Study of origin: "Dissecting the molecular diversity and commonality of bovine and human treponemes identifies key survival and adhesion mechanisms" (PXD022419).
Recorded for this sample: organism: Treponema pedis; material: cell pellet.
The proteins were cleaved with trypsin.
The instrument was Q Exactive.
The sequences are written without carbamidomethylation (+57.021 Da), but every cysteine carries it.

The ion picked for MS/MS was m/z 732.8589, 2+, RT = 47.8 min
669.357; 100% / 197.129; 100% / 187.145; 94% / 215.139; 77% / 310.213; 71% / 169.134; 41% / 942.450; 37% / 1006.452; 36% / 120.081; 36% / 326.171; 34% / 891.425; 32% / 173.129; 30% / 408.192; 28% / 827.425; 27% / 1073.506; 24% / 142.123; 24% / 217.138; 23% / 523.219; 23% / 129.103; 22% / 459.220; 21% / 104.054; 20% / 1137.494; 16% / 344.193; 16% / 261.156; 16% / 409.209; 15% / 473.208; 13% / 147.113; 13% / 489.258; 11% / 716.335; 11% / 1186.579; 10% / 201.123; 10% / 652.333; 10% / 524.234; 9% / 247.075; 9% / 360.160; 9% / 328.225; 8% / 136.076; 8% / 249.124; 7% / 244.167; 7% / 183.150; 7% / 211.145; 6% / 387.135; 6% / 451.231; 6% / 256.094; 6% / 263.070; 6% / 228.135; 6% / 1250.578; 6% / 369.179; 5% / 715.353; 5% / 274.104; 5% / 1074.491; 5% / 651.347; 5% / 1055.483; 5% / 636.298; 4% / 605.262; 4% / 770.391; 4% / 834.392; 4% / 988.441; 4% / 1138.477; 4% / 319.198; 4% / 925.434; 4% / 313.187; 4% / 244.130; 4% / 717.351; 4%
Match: ITLMDGTPLDM[Oxidation]NK
Match probability: 0.99
Could also be: none close
PTMs: oxidation on M11; Calculated mass: 1463.7000 Da; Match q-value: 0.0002; Observed mass: 1463.703 Da; Residues whose order the peaks leave open: I1-T2, G6-P8
Peak annotations:
- 147.11: y1
- 261.16: y2
- 408.19: y3
- 523.22: y4
- 636.30: y5
- 891.43: y8
- 1006.45: y9
- 1137.49: y10
- 1250.58: y11
- 215.14: b2
- 328.23: b3
- 129.10: y1-H2O
- 244.13: y2-NH3
- 344.19: y3-CH4SO
- 459.22: y4-CH4SO
- 669.36: y6-CH4SO
- 716.34: y6-NH3
- 827.43: y8-CH4SO
- 942.45: y9-CH4SO
- 988.44: y9-H2O
- 1186.58: y11-CH4SO
- 197.13: b2-H2O
- 310.21: b3-H2O
- 187.15: a2
- 183.15: internal PL-CO
- 211.15: internal PL
- 247.08: internal MD
- 256.09: internal DGT-H2O
- 263.07: internal DM[Oxidation]
- 274.10: internal DGT
- 326.17: internal PLD
- 360.16: internal LMD
- 473.21: internal PLDM[Oxidation]
- 104.05: imm(M)